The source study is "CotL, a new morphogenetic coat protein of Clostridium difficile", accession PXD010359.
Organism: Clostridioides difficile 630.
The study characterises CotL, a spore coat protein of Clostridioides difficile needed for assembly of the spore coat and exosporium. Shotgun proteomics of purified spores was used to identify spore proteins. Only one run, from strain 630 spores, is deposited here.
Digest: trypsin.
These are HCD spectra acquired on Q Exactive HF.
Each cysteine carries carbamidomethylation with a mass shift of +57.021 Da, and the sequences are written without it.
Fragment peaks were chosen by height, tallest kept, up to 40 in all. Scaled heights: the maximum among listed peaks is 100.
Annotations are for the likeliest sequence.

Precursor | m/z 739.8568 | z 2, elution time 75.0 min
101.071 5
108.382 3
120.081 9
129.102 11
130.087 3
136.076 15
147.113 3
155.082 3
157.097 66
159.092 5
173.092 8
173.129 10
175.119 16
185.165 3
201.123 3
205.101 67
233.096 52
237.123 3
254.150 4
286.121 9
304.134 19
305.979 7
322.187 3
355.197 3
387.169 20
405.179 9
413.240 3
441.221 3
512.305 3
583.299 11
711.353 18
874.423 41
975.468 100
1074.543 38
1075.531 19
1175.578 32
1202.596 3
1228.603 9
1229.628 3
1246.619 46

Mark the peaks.
| m/z | ion |
|---|---|
| 175.119 | y1 |
| 322.187 | y2 |
| 583.299 | y4 |
| 711.353 | y5 |
| 874.423 | y6 |
| 975.468 | y7 |
| 1074.543 | y8 |
| 1175.578 | y9 |
| 1246.619 | y10 |
| 233.096 | b2 |
| 304.134 | b3 |
| 405.179 | b4 |
| 1228.603 | y10-H2O |
| 286.121 | b3-H2O |
| 387.169 | b4-H2O |
| 205.101 | a2 |
| 155.082 | AT-H2O internal |
| 173.092 | AT internal |
| 173.129 | TV-CO internal |
| 201.123 | TV internal |
| 101.071 | immonium Q |
| 120.081 | immonium F |
| 136.076 | immonium Y |

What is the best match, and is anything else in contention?
TMATVTYQNFFR [99%]

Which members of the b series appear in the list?
b2, b3 and b4.

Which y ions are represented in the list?
y1, y2, y4, y5, y6, y7, y8, y9 and y10.